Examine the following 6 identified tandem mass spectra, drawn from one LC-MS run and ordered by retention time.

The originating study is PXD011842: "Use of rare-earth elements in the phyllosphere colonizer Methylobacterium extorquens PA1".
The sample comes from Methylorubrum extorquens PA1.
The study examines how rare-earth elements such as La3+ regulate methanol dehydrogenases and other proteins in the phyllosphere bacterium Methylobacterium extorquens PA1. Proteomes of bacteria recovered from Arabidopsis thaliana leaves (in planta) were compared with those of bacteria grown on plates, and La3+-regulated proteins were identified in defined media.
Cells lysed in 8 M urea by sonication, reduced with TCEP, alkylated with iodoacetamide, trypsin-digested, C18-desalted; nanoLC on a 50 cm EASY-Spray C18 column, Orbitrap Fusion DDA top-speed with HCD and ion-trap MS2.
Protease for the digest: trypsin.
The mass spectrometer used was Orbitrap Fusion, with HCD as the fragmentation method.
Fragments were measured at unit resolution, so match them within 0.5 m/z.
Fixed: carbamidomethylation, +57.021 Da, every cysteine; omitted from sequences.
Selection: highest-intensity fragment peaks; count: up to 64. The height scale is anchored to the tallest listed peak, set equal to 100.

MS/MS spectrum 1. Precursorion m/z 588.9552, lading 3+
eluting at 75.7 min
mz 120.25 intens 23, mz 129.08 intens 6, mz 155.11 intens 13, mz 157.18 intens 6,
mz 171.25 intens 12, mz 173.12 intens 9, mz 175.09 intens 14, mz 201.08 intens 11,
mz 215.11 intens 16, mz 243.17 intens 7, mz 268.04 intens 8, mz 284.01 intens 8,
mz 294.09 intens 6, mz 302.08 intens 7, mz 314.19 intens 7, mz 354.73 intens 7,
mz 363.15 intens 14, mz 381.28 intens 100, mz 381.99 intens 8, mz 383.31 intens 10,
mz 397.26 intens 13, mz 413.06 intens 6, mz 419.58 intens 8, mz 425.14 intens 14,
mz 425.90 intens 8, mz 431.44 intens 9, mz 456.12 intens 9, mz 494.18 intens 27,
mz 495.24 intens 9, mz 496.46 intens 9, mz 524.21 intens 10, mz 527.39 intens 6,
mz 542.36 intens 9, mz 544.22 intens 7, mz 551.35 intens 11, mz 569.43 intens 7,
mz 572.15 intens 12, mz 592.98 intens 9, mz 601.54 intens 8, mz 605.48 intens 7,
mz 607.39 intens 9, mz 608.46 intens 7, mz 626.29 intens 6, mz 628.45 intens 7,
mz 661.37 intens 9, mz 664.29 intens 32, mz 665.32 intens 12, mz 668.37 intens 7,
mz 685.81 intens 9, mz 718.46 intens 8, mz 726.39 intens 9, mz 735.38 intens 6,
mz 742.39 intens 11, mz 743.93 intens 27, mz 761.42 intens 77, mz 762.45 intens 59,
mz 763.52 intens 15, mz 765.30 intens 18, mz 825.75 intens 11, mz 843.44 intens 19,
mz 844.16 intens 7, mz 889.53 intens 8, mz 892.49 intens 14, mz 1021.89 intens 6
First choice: EISIAETEMPGLMSTR
ID confidence: 99%
Matched intensity: 44%
Bond coverage: 9 of 15
Protein's organism: Methylorubrum extorquens
Measured neutral mass: 1763.844 Da
Order not fixed by the main ion series: E1-I2, I4-E8, S14-T15
Fragment annotation:
mz 120.25 intens 23 ?, mz 129.08 intens 6 ?, mz 155.11 intens 13 ?, mz 157.18 intens 6 ?,
mz 171.25 intens 12 ?, mz 173.12 intens 9 ?, mz 175.09 intens 14 y1, mz 201.08 intens 11 ?,
mz 215.11 intens 16 a2, mz 243.17 intens 7 b2, mz 268.04 intens 8 ?, mz 284.01 intens 8 ?,
mz 294.09 intens 6 ?, mz 302.08 intens 7 a3, mz 314.19 intens 7 ?, mz 354.73 intens 7 ?,
mz 363.15 intens 14 y3, mz 381.28 intens 100 y7²⁺, mz 381.99 intens 8 ?, mz 383.31 intens 10 ?,
mz 397.26 intens 13 ?, mz 413.06 intens 6 ?, mz 419.58 intens 8 ?, mz 425.14 intens 14 b4-H2O,
mz 425.90 intens 8 ?, mz 431.44 intens 9 ?, mz 456.12 intens 9 ?, mz 494.18 intens 27 y4,
mz 495.24 intens 9 y4 M+1, mz 496.46 intens 9 ?, mz 524.21 intens 10 ?, mz 527.39 intens 6 ?,
mz 542.36 intens 9 b10-H2O²⁺, mz 544.22 intens 7 ?, mz 551.35 intens 11 b10²⁺, mz 569.43 intens 7 ?,
mz 572.15 intens 12 ?, mz 592.98 intens 9 ?, mz 601.54 intens 8 ?, mz 605.48 intens 7 ?,
mz 607.39 intens 9 y5, mz 608.46 intens 7 ?, mz 626.29 intens 6 ?, mz 628.45 intens 7 ?,
mz 661.37 intens 9 ?, mz 664.29 intens 32 y6, mz 665.32 intens 12 y6 M+1, mz 668.37 intens 7 ?,
mz 685.81 intens 9 ?, mz 718.46 intens 8 y13²⁺, mz 726.39 intens 9 b7-H2O, mz 735.38 intens 6 ?,
mz 742.39 intens 11 ?, mz 743.93 intens 27 ?, mz 761.42 intens 77 y7, mz 762.45 intens 59 ?,
mz 763.52 intens 15 ?, mz 765.30 intens 18 ?, mz 825.75 intens 11 ?, mz 843.44 intens 19 ?,
mz 844.16 intens 7 ?, mz 889.53 intens 8 ?, mz 892.49 intens 14 y8, mz 1021.89 intens 6 ?

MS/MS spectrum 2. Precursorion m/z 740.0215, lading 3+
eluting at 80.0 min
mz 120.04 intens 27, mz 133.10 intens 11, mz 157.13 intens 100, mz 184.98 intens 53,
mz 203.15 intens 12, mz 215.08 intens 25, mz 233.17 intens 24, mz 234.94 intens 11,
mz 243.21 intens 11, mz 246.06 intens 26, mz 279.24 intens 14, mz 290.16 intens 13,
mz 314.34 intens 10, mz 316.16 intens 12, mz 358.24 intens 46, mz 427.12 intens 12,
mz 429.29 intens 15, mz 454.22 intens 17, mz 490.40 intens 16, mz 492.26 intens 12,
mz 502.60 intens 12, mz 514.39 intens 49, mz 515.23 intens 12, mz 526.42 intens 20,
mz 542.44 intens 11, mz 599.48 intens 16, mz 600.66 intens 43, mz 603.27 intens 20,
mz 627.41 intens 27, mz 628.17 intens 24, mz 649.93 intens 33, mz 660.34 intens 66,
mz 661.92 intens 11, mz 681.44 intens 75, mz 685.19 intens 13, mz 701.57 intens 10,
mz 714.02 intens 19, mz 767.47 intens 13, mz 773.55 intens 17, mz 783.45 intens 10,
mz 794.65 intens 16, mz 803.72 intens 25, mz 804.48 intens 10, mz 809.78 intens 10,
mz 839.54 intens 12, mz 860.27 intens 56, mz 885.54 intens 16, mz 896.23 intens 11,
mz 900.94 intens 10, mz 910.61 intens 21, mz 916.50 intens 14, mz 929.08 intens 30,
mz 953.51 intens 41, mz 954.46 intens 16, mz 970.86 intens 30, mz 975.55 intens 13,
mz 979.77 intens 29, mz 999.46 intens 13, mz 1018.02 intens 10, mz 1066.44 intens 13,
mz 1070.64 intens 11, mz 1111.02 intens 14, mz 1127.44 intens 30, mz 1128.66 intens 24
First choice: ALEDALEDYAGCAVIISHDR
ID confidence: 99%
Matched intensity: 36%
Bond coverage: 13 of 19
Protein's organism: Methylorubrum extorquens
Measured neutral mass: 2217.043 Da
Order not fixed by the main ion series: A1-L2, E3-D4, E7-D8, Y9-A10, V14-I15, D19-R20
Fragment annotation:
mz 120.04 intens 27 ?, mz 133.10 intens 11 ?, mz 157.13 intens 100 a2 or y1-H2O, mz 184.98 intens 53 b2,
mz 203.15 intens 12 ?, mz 215.08 intens 25 ?, mz 233.17 intens 24 ?, mz 234.94 intens 11 ?,
mz 243.21 intens 11 ?, mz 246.06 intens 26 ?, mz 279.24 intens 14 ?, mz 290.16 intens 13 y2,
mz 314.34 intens 10 b3 or y5²⁺, mz 316.16 intens 12 ?, mz 358.24 intens 46 ?, mz 427.12 intens 12 y3,
mz 429.29 intens 15 b4, mz 454.22 intens 17 ?, mz 490.40 intens 16 ?, mz 492.26 intens 12 ?,
mz 502.60 intens 12 ?, mz 514.39 intens 49 y4, mz 515.23 intens 12 y4 M+1, mz 526.42 intens 20 ?,
mz 542.44 intens 11 ?, mz 599.48 intens 16 ?, mz 600.66 intens 43 ?, mz 603.27 intens 20 ?,
mz 627.41 intens 27 y5, mz 628.17 intens 24 ?, mz 649.93 intens 33 ?, mz 660.34 intens 66 ?,
mz 661.92 intens 11 ?, mz 681.44 intens 75 y12²⁺, mz 685.19 intens 13 ?, mz 701.57 intens 10 ?,
mz 714.02 intens 19 ?, mz 767.47 intens 13 ?, mz 773.55 intens 17 ?, mz 783.45 intens 10 ?,
mz 794.65 intens 16 ?, mz 803.72 intens 25 y14²⁺, mz 804.48 intens 10 ?, mz 809.78 intens 10 ?,
mz 839.54 intens 12 y7, mz 860.27 intens 56 y15²⁺, mz 885.54 intens 16 ?, mz 896.23 intens 11 ?,
mz 900.94 intens 10 ?, mz 910.61 intens 21 y8, mz 916.50 intens 14 ?, mz 929.08 intens 30 ?,
mz 953.51 intens 41 ?, mz 954.46 intens 16 ?, mz 970.86 intens 30 ?, mz 975.55 intens 13 ?,
mz 979.77 intens 29 ?, mz 999.46 intens 13 ?, mz 1018.02 intens 10 ?, mz 1066.44 intens 13 ?,
mz 1070.64 intens 11 y9, mz 1111.02 intens 14 ?, mz 1127.44 intens 30 y10, mz 1128.66 intens 24 ?

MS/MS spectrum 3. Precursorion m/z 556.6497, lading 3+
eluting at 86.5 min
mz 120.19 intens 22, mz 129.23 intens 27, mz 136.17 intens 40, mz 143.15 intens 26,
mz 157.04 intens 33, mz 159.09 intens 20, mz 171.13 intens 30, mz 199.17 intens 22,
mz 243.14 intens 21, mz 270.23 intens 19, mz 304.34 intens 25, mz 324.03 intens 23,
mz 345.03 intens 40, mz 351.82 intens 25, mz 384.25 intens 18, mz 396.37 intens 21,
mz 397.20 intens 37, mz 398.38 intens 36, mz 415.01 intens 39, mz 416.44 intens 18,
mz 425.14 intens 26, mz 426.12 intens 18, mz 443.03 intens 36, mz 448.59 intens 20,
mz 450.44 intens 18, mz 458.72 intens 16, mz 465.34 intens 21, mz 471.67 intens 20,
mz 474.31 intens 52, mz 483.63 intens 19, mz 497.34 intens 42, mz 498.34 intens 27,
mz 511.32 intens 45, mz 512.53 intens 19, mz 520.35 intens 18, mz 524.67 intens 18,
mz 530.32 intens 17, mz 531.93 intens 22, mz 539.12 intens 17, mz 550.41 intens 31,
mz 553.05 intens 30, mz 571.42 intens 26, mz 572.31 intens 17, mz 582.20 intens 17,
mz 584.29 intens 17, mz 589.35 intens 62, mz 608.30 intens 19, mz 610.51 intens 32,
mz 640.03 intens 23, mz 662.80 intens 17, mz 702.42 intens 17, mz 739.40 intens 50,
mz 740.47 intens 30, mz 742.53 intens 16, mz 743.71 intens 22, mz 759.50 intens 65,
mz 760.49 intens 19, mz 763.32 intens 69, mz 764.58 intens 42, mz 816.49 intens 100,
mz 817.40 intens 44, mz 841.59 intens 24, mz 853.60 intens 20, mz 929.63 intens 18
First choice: LAGGLVVEIGGLDEGLR
ID confidence: 99%
Matched intensity: 37%
Bond coverage: 9 of 16
Protein's organism: Methylorubrum extorquens
Measured neutral mass: 1666.927 Da
Order not fixed by the main ion series: L1-V6, G15-R17
Fragment annotation:
mz 120.19 intens 22 ?, mz 129.23 intens 27 ?, mz 136.17 intens 40 ?, mz 143.15 intens 26 ?,
mz 157.04 intens 33 a2 or y1-H2O, mz 159.09 intens 20 ?, mz 171.13 intens 30 ?, mz 199.17 intens 22 ?,
mz 243.14 intens 21 ?, mz 270.23 intens 19 y2-H2O, mz 304.34 intens 25 ?, mz 324.03 intens 23 ?,
mz 345.03 intens 40 y3, mz 351.82 intens 25 y6²⁺, mz 384.25 intens 18 ?, mz 396.37 intens 21 ?,
mz 397.20 intens 37 ?, mz 398.38 intens 36 ?, mz 415.01 intens 39 ?, mz 416.44 intens 18 ?,
mz 425.14 intens 26 ?, mz 426.12 intens 18 ?, mz 443.03 intens 36 ?, mz 448.59 intens 20 ?,
mz 450.44 intens 18 ?, mz 458.72 intens 16 ?, mz 465.34 intens 21 y9²⁺, mz 471.67 intens 20 ?,
mz 474.31 intens 52 y4, mz 483.63 intens 19 ?, mz 497.34 intens 42 ?, mz 498.34 intens 27 ?,
mz 511.32 intens 45 b6, mz 512.53 intens 19 ?, mz 520.35 intens 18 ?, mz 524.67 intens 18 ?,
mz 530.32 intens 17 ?, mz 531.93 intens 22 ?, mz 539.12 intens 17 ?, mz 550.41 intens 31 ?,
mz 553.05 intens 30 ?, mz 571.42 intens 26 ?, mz 572.31 intens 17 ?, mz 582.20 intens 17 ?,
mz 584.29 intens 17 ?, mz 589.35 intens 62 y5, mz 608.30 intens 19 ?, mz 610.51 intens 32 b7,
mz 640.03 intens 23 ?, mz 662.80 intens 17 b14²⁺, mz 702.42 intens 17 y6, mz 739.40 intens 50 b8,
mz 740.47 intens 30 b8 M+1, mz 742.53 intens 16 ?, mz 743.71 intens 22 ?, mz 759.50 intens 65 y7,
mz 760.49 intens 19 y7 M+1, mz 763.32 intens 69 ?, mz 764.58 intens 42 ?, mz 816.49 intens 100 y8,
mz 817.40 intens 44 y8 M+1, mz 841.59 intens 24 ?, mz 853.60 intens 20 ?, mz 929.63 intens 18 y9

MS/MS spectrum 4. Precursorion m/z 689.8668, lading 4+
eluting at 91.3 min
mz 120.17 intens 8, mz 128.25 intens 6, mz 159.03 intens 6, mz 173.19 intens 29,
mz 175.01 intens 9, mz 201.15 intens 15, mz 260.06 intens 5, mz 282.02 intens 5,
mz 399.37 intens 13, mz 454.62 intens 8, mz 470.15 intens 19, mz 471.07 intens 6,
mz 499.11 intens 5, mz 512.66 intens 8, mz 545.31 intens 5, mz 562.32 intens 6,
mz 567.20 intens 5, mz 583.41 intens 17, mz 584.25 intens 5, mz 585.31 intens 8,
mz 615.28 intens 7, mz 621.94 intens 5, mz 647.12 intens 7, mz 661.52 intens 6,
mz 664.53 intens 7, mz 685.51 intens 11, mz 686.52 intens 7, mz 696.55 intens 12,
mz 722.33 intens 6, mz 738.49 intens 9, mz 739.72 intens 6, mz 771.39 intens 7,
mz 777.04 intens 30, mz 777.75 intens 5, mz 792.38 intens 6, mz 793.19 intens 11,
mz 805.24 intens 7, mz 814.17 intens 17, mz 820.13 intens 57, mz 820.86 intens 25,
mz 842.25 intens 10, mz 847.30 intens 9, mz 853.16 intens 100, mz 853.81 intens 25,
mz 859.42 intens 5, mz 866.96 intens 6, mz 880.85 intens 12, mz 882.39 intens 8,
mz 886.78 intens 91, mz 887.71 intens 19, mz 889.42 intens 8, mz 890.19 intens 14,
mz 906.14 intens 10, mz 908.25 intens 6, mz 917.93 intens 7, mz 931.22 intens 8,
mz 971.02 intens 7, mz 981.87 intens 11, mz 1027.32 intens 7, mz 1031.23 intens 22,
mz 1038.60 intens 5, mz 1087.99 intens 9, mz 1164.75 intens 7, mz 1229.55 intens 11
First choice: VTVEDCIEKVENRFELVLLASHR
ID confidence: 99%
Matched intensity: 60%
Bond coverage: 15 of 22
Protein's organism: Methylorubrum extorquens
Measured neutral mass: 2755.438 Da
Order not fixed by the main ion series: I7-E8, E11-L16, S21-H22
Fragment annotation:
mz 120.17 intens 8 immonium F, mz 128.25 intens 6 ?, mz 159.03 intens 6 ?, mz 173.19 intens 29 a2,
mz 175.01 intens 9 y1, mz 201.15 intens 15 b2, mz 260.06 intens 5 ?, mz 282.02 intens 5 ?,
mz 399.37 intens 13 y3, mz 454.62 intens 8 ?, mz 470.15 intens 19 y4, mz 471.07 intens 6 y4 M+1,
mz 499.11 intens 5 ?, mz 512.66 intens 8 ?, mz 545.31 intens 5 ?, mz 562.32 intens 6 ?,
mz 567.20 intens 5 ?, mz 583.41 intens 17 y5, mz 584.25 intens 5 y5 M+1, mz 585.31 intens 8 ?,
mz 615.28 intens 7 ?, mz 621.94 intens 5 ?, mz 647.12 intens 7 ?, mz 661.52 intens 6 ?,
mz 664.53 intens 7 ?, mz 685.51 intens 11 ?, mz 686.52 intens 7 ?, mz 696.55 intens 12 y6,
mz 722.33 intens 6 ?, mz 738.49 intens 9 y18³⁺, mz 739.72 intens 6 ?, mz 771.39 intens 7 ?,
mz 777.04 intens 30 y19³⁺, mz 777.75 intens 5 ?, mz 792.38 intens 6 y13²⁺, mz 793.19 intens 11 ?,
mz 805.24 intens 7 ?, mz 814.17 intens 17 ?, mz 820.13 intens 57 y20³⁺, mz 820.86 intens 25 ?,
mz 842.25 intens 10 y14²⁺, mz 847.30 intens 9 ?, mz 853.16 intens 100 y21³⁺, mz 853.81 intens 25 ?,
mz 859.42 intens 5 ?, mz 866.96 intens 6 ?, mz 880.85 intens 12 ?, mz 882.39 intens 8 ?,
mz 886.78 intens 91 y22³⁺, mz 887.71 intens 19 ?, mz 889.42 intens 8 ?, mz 890.19 intens 14 ?,
mz 906.14 intens 10 y15²⁺, mz 908.25 intens 6 ?, mz 917.93 intens 7 ?, mz 931.22 intens 8 ?,
mz 971.02 intens 7 ?, mz 981.87 intens 11 b16²⁺, mz 1027.32 intens 7 y17²⁺, mz 1031.23 intens 22 b17²⁺,
mz 1038.60 intens 5 ?, mz 1087.99 intens 9 b18²⁺, mz 1164.75 intens 7 y19²⁺, mz 1229.55 intens 11 y20²⁺

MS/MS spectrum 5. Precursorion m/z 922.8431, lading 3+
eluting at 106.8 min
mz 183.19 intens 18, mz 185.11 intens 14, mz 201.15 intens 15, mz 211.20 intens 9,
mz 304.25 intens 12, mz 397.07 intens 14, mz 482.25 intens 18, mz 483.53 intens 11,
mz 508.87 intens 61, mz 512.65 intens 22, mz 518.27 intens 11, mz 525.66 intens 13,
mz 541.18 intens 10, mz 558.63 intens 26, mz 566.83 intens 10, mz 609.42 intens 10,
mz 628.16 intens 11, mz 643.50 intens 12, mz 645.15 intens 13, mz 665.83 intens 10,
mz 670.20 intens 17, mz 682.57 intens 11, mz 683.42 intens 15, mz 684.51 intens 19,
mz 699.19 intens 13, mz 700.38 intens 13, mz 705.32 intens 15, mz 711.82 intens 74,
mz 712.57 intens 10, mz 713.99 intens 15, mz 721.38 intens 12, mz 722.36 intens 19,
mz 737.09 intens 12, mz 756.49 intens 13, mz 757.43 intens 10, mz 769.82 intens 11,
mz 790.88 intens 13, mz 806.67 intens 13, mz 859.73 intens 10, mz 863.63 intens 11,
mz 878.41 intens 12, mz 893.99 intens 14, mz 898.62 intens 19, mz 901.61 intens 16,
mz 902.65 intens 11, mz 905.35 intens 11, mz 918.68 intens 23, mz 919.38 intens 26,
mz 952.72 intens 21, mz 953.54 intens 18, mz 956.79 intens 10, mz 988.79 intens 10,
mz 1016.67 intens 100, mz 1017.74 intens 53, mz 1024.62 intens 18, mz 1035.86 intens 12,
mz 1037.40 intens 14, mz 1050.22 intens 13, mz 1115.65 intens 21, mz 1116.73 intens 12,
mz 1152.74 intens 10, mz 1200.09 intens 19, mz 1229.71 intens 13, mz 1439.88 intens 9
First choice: IPPSTFLPVAEETGVIVPLGNFAIER
ID confidence: 90%
Matched intensity: 47%
Bond coverage: 12 of 25
Measured neutral mass: 2765.507 Da
Order not fixed by the main ion series: I1-P2, P3-F6, P8-V9, A10-E11, E12-G14, G20-I24, E25-R26
Fragment annotation:
mz 183.19 intens 18 a2, mz 185.11 intens 14 ?, mz 201.15 intens 15 ?, mz 211.20 intens 9 b2,
mz 304.25 intens 12 y2, mz 397.07 intens 14 ?, mz 482.25 intens 18 ?, mz 483.53 intens 11 ?,
mz 508.87 intens 61 y9²⁺, mz 512.65 intens 22 ?, mz 518.27 intens 11 ?, mz 525.66 intens 13 ?,
mz 541.18 intens 10 ?, mz 558.63 intens 26 y10²⁺, mz 566.83 intens 10 ?, mz 609.42 intens 10 ?,
mz 628.16 intens 11 ?, mz 643.50 intens 12 b6, mz 645.15 intens 13 ?, mz 665.83 intens 10 ?,
mz 670.20 intens 17 ?, mz 682.57 intens 11 ?, mz 683.42 intens 15 ?, mz 684.51 intens 19 ?,
mz 699.19 intens 13 ?, mz 700.38 intens 13 ?, mz 705.32 intens 15 ?, mz 711.82 intens 74 b14-H2O²⁺,
mz 712.57 intens 10 ?, mz 713.99 intens 15 ?, mz 721.38 intens 12 ?, mz 722.36 intens 19 ?,
mz 737.09 intens 12 ?, mz 756.49 intens 13 b7, mz 757.43 intens 10 ?, mz 769.82 intens 11 b15²⁺,
mz 790.88 intens 13 ?, mz 806.67 intens 13 y7, mz 859.73 intens 10 ?, mz 863.63 intens 11 ?,
mz 878.41 intens 12 ?, mz 893.99 intens 14 ?, mz 898.62 intens 19 ?, mz 901.61 intens 16 y8-H2O,
mz 902.65 intens 11 y8-H2O M+1, mz 905.35 intens 11 ?, mz 918.68 intens 23 ?, mz 919.38 intens 26 y8,
mz 952.72 intens 21 b9, mz 953.54 intens 18 ?, mz 956.79 intens 10 ?, mz 988.79 intens 10 ?,
mz 1016.67 intens 100 y9, mz 1017.74 intens 53 y9 M+1, mz 1024.62 intens 18 ?, mz 1035.86 intens 12 ?,
mz 1037.40 intens 14 ?, mz 1050.22 intens 13 ?, mz 1115.65 intens 21 y10, mz 1116.73 intens 12 y10 M+1,
mz 1152.74 intens 10 b11, mz 1200.09 intens 19 ?, mz 1229.71 intens 13 ?, mz 1439.88 intens 9 b14

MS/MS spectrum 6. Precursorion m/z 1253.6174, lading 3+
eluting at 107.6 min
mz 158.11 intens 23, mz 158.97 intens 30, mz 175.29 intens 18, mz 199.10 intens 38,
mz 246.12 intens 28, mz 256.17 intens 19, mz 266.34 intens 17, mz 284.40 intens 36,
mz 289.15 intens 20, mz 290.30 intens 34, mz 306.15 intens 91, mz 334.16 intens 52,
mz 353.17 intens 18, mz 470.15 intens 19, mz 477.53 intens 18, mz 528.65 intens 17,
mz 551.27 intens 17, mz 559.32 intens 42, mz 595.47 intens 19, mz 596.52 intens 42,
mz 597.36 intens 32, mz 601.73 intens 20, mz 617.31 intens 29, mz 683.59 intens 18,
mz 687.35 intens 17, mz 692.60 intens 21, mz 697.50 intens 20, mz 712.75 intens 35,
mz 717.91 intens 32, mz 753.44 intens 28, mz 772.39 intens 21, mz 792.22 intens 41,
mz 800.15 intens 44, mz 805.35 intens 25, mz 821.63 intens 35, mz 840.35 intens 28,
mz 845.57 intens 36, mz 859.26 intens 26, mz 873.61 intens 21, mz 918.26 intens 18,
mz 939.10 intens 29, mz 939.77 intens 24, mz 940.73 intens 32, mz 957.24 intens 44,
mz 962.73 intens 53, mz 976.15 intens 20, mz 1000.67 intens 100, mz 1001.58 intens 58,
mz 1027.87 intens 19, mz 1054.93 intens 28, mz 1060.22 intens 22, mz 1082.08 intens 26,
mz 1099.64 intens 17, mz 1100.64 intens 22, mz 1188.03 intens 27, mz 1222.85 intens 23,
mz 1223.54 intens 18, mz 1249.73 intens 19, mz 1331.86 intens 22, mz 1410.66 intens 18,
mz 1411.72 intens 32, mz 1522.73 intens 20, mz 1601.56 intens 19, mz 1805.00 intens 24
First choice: WFFDPFVPDVVKGPEGTEIPWESVPTDALAADAR
ID confidence: 90%
Matched intensity: 21%
Bond coverage: 9 of 33
Measured neutral mass: 3757.830 Da
Order not fixed by the main ion series: W1-F2, F3-F6, P8-I19, P20-W21, E22-S23, V24-D27, A28-D32
Fragment annotation:
mz 158.11 intens 23 y1-NH3, mz 158.97 intens 30 immonium W, mz 175.29 intens 18 y1, mz 199.10 intens 38 ?,
mz 246.12 intens 28 y2, mz 256.17 intens 19 ?, mz 266.34 intens 17 ?, mz 284.40 intens 36 ?,
mz 289.15 intens 20 ?, mz 290.30 intens 34 ?, mz 306.15 intens 91 a2, mz 334.16 intens 52 b2,
mz 353.17 intens 18 ?, mz 470.15 intens 19 ?, mz 477.53 intens 18 ?, mz 528.65 intens 17 ?,
mz 551.27 intens 17 ?, mz 559.32 intens 42 ?, mz 595.47 intens 19 ?, mz 596.52 intens 42 ?,
mz 597.36 intens 32 ?, mz 601.73 intens 20 ?, mz 617.31 intens 29 ?, mz 683.59 intens 18 ?,
mz 687.35 intens 17 y7, mz 692.60 intens 21 ?, mz 697.50 intens 20 ?, mz 712.75 intens 35 ?,
mz 717.91 intens 32 ?, mz 753.44 intens 28 ?, mz 772.39 intens 21 ?, mz 792.22 intens 41 ?,
mz 800.15 intens 44 y15²⁺, mz 805.35 intens 25 ?, mz 821.63 intens 35 ?, mz 840.35 intens 28 b6,
mz 845.57 intens 36 ?, mz 859.26 intens 26 ?, mz 873.61 intens 21 ?, mz 918.26 intens 18 ?,
mz 939.10 intens 29 ?, mz 939.77 intens 24 ?, mz 940.73 intens 32 ?, mz 957.24 intens 44 ?,
mz 962.73 intens 53 ?, mz 976.15 intens 20 ?, mz 1000.67 intens 100 ?, mz 1001.58 intens 58 ?,
mz 1027.87 intens 19 ?, mz 1054.93 intens 28 ?, mz 1060.22 intens 22 ?, mz 1082.08 intens 26 ?,
mz 1099.64 intens 17 y11, mz 1100.64 intens 22 ?, mz 1188.03 intens 27 ?, mz 1222.85 intens 23 b21²⁺,
mz 1223.54 intens 18 ?, mz 1249.73 intens 19 ?, mz 1331.86 intens 22 ?, mz 1410.66 intens 18 y27²⁺,
mz 1411.72 intens 32 ?, mz 1522.73 intens 20 ?, mz 1601.56 intens 19 ?, mz 1805.00 intens 24 ?